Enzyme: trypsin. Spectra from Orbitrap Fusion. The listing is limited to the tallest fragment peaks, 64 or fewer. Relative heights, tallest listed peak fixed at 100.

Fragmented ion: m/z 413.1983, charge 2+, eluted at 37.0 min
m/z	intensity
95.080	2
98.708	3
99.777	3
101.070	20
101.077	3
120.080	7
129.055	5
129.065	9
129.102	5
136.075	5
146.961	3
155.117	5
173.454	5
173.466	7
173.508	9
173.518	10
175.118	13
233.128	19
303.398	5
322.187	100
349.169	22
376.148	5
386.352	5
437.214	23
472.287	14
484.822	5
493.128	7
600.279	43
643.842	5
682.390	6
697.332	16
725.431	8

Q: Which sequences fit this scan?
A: GAPYDFR (98%)

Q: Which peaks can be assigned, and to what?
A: y1 = 175.118 | y2 = 322.187 | y3 = 437.214 | y4 = 600.279 | y5 = 697.332 | y5++ = 349.169 | b2 = 129.065 | a2 = 101.070 | internal-PYD = 376.148 | imm F = 120.080 | imm Y = 136.075

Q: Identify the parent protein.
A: LYPLA3 (MEDL_17950, A0A8S3R9I5), residues 141 to 147 (not unique: other genes encoding it, 2).

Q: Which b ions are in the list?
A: b2.

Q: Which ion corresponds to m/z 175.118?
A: m/z 175.118 is labelled y1, which refers to the last residue (R), charge 1+.